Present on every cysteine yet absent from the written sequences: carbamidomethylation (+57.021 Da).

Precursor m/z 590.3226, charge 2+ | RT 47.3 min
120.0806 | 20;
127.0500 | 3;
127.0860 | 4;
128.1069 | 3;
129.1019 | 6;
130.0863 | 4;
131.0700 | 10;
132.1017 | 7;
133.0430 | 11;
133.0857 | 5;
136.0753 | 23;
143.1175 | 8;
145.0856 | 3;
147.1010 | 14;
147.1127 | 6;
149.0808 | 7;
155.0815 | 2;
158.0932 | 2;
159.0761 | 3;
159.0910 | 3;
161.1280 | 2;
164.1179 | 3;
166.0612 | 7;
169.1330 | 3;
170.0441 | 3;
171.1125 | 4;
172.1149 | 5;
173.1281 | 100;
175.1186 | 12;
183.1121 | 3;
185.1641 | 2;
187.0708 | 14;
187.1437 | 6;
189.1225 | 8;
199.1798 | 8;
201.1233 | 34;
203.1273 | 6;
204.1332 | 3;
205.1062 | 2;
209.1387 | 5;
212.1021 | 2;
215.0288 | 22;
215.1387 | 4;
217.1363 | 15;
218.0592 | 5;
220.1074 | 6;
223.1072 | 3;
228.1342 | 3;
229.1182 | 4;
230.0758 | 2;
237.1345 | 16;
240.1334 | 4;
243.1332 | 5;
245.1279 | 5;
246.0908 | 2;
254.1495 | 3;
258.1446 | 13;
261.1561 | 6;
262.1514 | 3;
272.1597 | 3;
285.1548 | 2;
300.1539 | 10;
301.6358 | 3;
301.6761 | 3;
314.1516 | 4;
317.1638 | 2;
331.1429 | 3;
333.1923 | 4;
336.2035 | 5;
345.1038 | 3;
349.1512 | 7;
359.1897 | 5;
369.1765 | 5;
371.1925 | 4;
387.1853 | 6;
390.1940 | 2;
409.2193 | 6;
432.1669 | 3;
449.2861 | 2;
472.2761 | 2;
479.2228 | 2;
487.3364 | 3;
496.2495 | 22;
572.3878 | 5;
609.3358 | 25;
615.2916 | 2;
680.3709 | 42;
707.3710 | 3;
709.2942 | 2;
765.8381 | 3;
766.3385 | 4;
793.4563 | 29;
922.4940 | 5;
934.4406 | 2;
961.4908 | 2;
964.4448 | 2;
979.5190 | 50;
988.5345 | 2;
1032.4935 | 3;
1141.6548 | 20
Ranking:
1. SLGELALSFSR (99%)
PTMs: none | Formula: C52H86N14O17 | Monoisotopic mass: 1178.6295 Da | Mass error: +0.9 ppm | Explained intensity: 55% | Bonds covered: 9 of 10 | Protein: Trimeric intracellular cation channel type A (Tmem38a, Q3TMP8) | Position in protein: 8-18 | Protein's organism: Mus musculus | Neutral mass: 1178.631 Da
Labelled peaks:
- 120.0806: immonium F
- 143.1175: int(LG-CO)
- 158.0932: y(1)-NH3
- 159.0761: int(GE-CO)
- 171.1125: int(LG)
- 173.1281: a(2)
- 175.1186: y(1)
- 183.1121: b(2)-H2O
- 187.0708: int(GE)
- 201.1233: b(2)
- 215.1387: int(EL-CO)
- 240.1334: b(3)-H2O
- 243.1332: int(EL)
- 254.1495: int(ALS-H2O)
- 258.1446: b(3)
- 262.1514: y(2)
- 272.1597: int(ALS)
- 300.1539: int(LGE)
- 359.1897: a(4)
- 369.1765: b(4)-H2O
- 371.1925: int(GELA)
- 387.1853: b(4)
- 409.2193: y(3)
- 479.2228: y(4)-NH3
- 496.2495: y(4)
- 609.3358: y(5)
- 680.3709: y(6)
- 793.4563: y(7)
- 922.4940: y(8)
- 979.5190: y(9)

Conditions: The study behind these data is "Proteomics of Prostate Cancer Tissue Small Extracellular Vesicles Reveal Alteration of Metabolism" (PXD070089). Organism: Mus musculus. The sample: material: prostate tissue small extracellular vesicles; extract: ultracentrifugation with iodixanol density cushion. The digest was prepared with trypsin. Spectra were acquired by HCD fragmentation; the instrument was Q Exactive HF.